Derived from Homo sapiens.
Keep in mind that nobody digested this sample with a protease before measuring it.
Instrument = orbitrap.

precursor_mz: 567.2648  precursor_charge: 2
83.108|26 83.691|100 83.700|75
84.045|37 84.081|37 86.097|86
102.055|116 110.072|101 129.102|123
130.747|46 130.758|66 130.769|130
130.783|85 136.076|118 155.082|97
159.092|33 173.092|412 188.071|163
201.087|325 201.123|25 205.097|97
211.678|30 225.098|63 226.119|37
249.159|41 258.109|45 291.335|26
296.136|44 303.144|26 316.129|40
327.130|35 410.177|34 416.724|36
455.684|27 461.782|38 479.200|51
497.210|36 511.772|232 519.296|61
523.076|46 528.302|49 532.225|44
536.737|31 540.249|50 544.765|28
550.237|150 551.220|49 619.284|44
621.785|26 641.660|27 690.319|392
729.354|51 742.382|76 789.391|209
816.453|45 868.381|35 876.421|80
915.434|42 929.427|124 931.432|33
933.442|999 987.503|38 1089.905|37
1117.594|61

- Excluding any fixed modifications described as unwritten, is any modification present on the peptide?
  Negative.

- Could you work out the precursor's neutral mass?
  The m/z less the proton mass (1.00728), all multiplied by 2, is 1132.515 Da.

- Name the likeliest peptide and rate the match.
  * AEGSVAREEW (secure)

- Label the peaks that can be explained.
  84.045 E-H2O immonium
102.055 E immonium
159.092 W immonium
173.092 a2
201.087 b2
205.097 y1
258.109 b3
316.129 y2-H2O
327.130 b4-H2O
619.284 y4
690.319 y5
789.391 y6
876.421 y7
915.434 y8-H2O
929.427 b9
933.442 y8

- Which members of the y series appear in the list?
  y1, y4, y5, y6, y7 and y8.

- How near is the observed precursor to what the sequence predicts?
  Expected m/z 567.2647; deviation +0.1 ppm.